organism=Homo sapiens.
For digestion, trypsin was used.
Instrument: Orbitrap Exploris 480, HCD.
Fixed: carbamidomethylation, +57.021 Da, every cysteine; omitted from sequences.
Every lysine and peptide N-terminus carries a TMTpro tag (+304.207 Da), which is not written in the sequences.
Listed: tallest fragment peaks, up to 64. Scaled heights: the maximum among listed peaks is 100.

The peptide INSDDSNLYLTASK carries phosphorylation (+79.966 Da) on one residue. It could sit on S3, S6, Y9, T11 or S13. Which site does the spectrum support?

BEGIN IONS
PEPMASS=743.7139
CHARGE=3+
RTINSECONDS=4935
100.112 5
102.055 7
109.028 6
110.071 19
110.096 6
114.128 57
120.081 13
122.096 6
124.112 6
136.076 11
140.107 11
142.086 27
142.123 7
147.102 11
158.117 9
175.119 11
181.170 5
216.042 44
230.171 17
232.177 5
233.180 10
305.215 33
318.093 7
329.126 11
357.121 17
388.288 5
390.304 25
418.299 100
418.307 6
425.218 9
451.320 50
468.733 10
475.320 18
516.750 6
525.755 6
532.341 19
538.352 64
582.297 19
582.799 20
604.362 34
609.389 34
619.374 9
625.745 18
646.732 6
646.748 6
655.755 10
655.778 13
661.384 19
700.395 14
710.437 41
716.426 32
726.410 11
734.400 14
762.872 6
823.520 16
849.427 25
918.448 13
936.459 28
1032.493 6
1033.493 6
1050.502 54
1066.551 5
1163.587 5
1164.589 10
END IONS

The modification is assigned to Y9: INSDDSNLY(ph)LTASK. Y9, not T11, is consistent with y4 at 710.437 and y5 at 823.520. Y9, not S6, is consistent with b6 at 936.459, b7 at 1050.502 and b8 at 1163.587. Y9 accounts for y2 at 538.352, y3 at 609.389 and y4 at 710.437, which S13 cannot do.

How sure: very high
Annotated peaks: 136.08 [immonium Y] | 216.04 [immonium Y(ph)] | 305.22 [tag ion] | 318.09 [int(SDD)] | 329.13 [int(LY(ph)-CO)] | 357.12 [int(LY(ph))] | 390.30 [a1] | 418.30 [b1] | 451.32 [y1] | 532.34 [b2] | 538.35 [y2] | 609.39 [y3] | 619.37 [b3] | 710.44 [y4] | 734.40 [b4] | 823.52 [y5] | 849.43 [b5] | 918.45 [b6-H2O] | 936.46 [b6] | 1032.49 [b7-H2O] | 1033.49 [b7-H2O iso1] | 1050.50 [b7] | 1066.55 [y6] | 1163.59 [b8]